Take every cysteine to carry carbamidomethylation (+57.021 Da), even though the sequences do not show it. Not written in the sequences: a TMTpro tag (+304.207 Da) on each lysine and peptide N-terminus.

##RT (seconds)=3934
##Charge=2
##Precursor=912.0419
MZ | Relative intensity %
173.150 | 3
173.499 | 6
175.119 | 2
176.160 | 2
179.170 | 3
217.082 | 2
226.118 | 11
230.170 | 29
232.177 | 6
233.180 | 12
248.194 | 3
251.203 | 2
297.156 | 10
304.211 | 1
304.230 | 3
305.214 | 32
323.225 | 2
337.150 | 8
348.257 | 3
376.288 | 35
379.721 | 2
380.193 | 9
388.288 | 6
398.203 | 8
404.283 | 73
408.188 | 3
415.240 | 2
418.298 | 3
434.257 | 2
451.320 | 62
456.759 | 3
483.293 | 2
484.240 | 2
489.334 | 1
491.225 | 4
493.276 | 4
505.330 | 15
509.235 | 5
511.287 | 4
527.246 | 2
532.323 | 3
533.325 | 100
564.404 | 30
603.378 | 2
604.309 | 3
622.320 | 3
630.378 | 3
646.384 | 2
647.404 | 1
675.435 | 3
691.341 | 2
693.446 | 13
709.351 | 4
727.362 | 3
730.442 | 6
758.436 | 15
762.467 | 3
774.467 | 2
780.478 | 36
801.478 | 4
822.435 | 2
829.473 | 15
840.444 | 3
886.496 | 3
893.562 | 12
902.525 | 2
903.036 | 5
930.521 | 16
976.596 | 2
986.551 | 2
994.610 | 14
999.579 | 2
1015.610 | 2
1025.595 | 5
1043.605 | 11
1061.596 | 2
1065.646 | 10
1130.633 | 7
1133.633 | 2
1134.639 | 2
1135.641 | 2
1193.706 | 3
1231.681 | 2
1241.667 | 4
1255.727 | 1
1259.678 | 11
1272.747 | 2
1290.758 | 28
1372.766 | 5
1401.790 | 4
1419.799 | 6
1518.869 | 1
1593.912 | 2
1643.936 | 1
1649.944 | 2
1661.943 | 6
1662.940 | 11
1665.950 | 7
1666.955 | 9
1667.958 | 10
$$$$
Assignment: VEPQATISEIK
Confidence: almost certain, 99%
PTMs: only the fixed ones
Error: -0.3 ppm
Protein's organism: Rattus norvegicus
Precursor neutral mass: 1822.069 Da
Assignments: 451.32 = y1, 564.40 = y2, 693.45 = y3, 780.48 = y4, 893.56 = y5, 994.61 = y6, 1065.65 = y7, 1193.71 = y8, 1290.76 = y9, 1419.80 = y10, 404.28 = b1, 533.33 = b2, 630.38 = b3, 758.44 = b4, 829.47 = b5, 930.52 = b6, 1043.61 = b7, 1130.63 = b8, 1259.68 = b9, 1372.77 = b10, 675.44 = y3-H2O, 762.47 = y4-H2O, 976.60 = y6-H2O, 1272.75 = y9-H2O, 1401.79 = y10-H2O, 1025.60 = b7-H2O, 1241.67 = b9-H2O, 376.29 = a1, 505.33 = a2, 730.44 = a4, 801.48 = a5, 902.53 = a6, 1015.61 = a7, 1231.68 = a9, 903.04 = p-H2O^2, 217.08 = int SE, 226.12 = int PQ, 297.16 = int PQA, 398.20 = int PQAT, 511.29 = int PQATI, 305.21 = intact tag

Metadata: The sample was obtained from Rattus norvegicus. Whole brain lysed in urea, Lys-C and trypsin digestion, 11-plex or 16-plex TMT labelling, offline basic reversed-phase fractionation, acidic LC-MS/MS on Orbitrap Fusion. Experimental condition: material: whole brain. Proteolytic enzyme: trypsin. Recorded with HCD fragmentation (instrument: Orbitrap Fusion).